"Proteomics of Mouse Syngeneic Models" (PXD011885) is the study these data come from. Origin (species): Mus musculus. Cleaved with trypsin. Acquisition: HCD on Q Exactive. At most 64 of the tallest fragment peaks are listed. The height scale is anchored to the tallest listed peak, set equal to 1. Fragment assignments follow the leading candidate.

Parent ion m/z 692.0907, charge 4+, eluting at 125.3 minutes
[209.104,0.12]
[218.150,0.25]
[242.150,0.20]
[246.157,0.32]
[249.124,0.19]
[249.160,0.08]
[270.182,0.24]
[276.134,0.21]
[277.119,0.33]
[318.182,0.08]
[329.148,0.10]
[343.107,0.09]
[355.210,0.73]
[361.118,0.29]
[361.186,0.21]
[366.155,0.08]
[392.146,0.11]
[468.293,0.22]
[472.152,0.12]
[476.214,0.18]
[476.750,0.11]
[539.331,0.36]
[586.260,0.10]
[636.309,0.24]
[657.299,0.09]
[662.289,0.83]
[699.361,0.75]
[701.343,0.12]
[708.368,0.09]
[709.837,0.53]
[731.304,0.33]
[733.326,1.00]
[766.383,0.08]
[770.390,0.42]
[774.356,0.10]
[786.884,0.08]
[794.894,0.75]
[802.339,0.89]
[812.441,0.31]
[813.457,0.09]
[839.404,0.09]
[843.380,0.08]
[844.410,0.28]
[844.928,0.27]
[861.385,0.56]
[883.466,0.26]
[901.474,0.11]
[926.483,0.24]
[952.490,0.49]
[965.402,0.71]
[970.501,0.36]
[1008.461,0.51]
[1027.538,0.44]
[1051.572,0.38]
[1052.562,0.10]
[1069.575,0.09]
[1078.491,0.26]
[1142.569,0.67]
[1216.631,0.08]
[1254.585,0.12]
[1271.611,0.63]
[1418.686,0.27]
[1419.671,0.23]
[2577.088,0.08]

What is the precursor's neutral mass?
2764.334 Da = 4 × (m/z − 1.00728).

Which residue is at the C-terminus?
Lysine, K.

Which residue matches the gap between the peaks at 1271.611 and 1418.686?
Delta = 147.075; match: phenylalanine (F) (residue mass 147.068).

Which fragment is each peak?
[(218.150, "y2"), (355.210, "y3"), (468.293, "y4"), (539.331, "y5"), (699.361, "y6"), (812.441, "y7"), (926.483, "y8"), (1027.538, "y9"), (1142.569, "y10"), (1271.611, "y11"), (636.309, "y11++"), (1418.686, "y12"), (709.837, "y12++"), (766.383, "y13++"), (794.894, "y14++"), (242.150, "b2"), (731.304, "b6"), (802.339, "b7"), (965.402, "b8"), (1078.491, "b9"), (1254.585, "y11-NH3"), (209.104, "internal HA"), (249.124, "internal FE-CO"), (270.182, "internal LVG"), (277.119, "internal FE"), (318.182, "internal GLF"), (329.148, "internal QEA"), (343.107, "internal EAC(cam)-H2O"), (361.118, "internal EAC(cam)"), (392.146, "internal FED")]

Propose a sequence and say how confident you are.
LQEAC(cam)EAYLVGLFEDTNLC(cam)AIHAK [high, 99%]

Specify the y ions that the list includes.
y2, y3, y4, y5, y6, y7, y8, y9, y10, y11, y12, y13 and y14.